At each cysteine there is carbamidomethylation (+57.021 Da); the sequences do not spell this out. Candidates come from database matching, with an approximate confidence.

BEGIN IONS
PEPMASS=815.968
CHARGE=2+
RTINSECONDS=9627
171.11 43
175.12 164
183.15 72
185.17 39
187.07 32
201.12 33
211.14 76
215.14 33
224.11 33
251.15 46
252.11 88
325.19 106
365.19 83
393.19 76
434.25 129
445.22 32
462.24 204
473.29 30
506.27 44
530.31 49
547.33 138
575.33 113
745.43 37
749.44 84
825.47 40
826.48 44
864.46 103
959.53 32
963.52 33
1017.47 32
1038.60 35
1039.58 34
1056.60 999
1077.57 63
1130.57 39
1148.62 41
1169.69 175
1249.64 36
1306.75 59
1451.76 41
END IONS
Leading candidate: PLNHLPTLLAVSAER (confidence 0.99)
PTMs: none
Molecular formula: C73H123N21O21
Calculated mass: 1629.9202 Da
Matched intensity: 75%
Observed mass: 1629.921 Da
Cleavage: one end was not made by the enzyme
Residues the ladder does not order: P1-L2, P6-L8, L9-V11, S12-E14
Matched peaks:
| m/z | ion |
|---|---|
| 171.11 | int. AV |
| 175.12 | y1 |
| 183.15 | a2 |
| 211.14 | b2 |
| 215.14 | int. TL |
| 224.11 | int. NH-CO |
| 251.15 | int. HL |
| 252.11 | int. NH |
| 325.19 | b3 |
| 365.19 | int. LNH |
| 434.25 | a4 |
| 445.22 | b4-NH3 |
| 462.24 | b4 |
| 547.33 | a5 |
| 575.33 | b5 |
| 745.43 | y7 |
| 1038.60 | y10-H2O |
| 1039.58 | y10-NH3 |
| 1056.60 | y10 |
| 1169.69 | b11 |
| 1306.75 | y12 |

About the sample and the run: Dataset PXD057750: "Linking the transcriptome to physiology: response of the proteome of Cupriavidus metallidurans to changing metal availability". The sample was obtained from Cupriavidus metallidurans CH34. Experimental condition: medium: Tris-buffered mineral salt medium with sodium gluconate. Digestion enzyme: trypsin. Run on Orbitrap Exploris 480, fragmented with HCD.